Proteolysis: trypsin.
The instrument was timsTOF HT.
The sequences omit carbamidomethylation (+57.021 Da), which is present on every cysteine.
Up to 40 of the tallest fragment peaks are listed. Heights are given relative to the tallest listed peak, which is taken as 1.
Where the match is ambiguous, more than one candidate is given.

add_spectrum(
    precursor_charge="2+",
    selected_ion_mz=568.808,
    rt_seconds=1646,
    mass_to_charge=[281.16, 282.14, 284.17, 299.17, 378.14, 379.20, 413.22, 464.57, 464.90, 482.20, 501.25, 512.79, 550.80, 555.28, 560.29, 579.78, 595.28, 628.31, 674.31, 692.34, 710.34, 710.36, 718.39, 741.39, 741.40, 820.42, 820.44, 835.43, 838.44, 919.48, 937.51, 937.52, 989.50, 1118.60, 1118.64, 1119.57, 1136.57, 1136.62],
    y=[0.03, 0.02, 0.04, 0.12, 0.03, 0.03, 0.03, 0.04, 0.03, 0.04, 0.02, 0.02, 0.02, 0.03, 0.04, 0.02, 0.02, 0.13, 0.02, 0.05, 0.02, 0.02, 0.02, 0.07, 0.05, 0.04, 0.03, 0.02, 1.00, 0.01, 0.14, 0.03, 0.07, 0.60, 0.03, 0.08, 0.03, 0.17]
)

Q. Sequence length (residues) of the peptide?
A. It contains 10 residues.

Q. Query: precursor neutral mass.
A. The calculation (m/z − 1.00728) × 2 returns 1135.601 Da.

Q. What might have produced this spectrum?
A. QAVPLSQEHK
Estimated confidence: 99%

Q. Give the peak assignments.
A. {"281.16": "b3-H2O", "282.14": "b3-NH3", "284.17": "y2", "299.17": "b3", "379.20": "b4-NH3", "413.22": "y3", "482.20": "int SQEH", "555.28": "int PLSQE", "560.29": "precursor-NH3++", "628.31": "y5", "692.34": "int PLSQEH", "741.39": "y6", "820.44": "y7-H2O", "835.43": "b8-H2O", "838.44": "y7", "919.48": "y8-H2O", "937.51": "y8"}

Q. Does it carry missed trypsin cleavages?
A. Missed sites: 0.

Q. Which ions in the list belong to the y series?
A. y2, y3, y5, y6, y7 and y8.

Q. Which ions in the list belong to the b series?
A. b3.

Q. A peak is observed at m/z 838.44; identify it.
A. The peak at m/z 838.44 is the ion y7, which here means the last 7 residues (PLSQEHK), charge 1+.